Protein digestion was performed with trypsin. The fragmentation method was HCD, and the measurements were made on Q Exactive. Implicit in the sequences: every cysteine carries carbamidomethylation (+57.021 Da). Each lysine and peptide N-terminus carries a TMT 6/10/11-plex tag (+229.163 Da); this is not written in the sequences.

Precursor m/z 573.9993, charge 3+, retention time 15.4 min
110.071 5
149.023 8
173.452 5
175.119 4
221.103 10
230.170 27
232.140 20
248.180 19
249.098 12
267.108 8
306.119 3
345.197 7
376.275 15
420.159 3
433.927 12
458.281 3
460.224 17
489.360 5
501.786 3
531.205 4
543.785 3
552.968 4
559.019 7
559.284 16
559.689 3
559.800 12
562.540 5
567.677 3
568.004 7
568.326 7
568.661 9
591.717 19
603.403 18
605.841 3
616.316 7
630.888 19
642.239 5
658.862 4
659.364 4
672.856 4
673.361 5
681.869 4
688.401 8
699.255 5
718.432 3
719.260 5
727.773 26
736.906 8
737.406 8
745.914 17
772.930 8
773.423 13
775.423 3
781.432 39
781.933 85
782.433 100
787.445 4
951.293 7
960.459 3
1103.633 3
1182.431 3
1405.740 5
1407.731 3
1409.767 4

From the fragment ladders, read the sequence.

Precursor (3+) at m/z 573.9993: neutral mass 1718.976 Da.

y ladder, read from the C-terminal end, beginning with water plus a proton (19.018):
y1 376.275: +357.257 = K(+229.16)
y2 489.360: +113.085 = L/I
y3 603.403: +114.043 = N
y4 718.432: +115.029 = D
Taking the last y ion from MH+ leaves 1001.55 = a gap of unknown composition

b series, N-terminal end first, starting from the mass of a proton (1.007):
b1 345.197: +344.190 = D with the terminal +229.16
b2 460.224: +115.027 = D

From b 460.224, y 718.432 and the neutral mass: 542.33 = a gap of unknown composition

From these steps alone: DD<542.33>DNLK. I and L are not distinguished.

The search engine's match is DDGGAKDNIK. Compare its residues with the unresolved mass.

The gap of 542.33 is GGAK[TMT6plex], calculated 542.338.
Total: 1718.977 Da calculated, 1718.976 Da from the precursor.

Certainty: secure
Peak annotations:
230.170,cleaved tag
630.888,y8 2+
603.403,y3
460.224,b2
376.275,y1
568.661,parent-NH3 3+ iso1
688.401,y9 2+
345.197,b1
568.326,parent-NH3 3+
616.316,b8 2+
673.361,b9 2+ iso1
489.360,y2
672.856,b9 2+
718.432,y4
501.786,b6 2+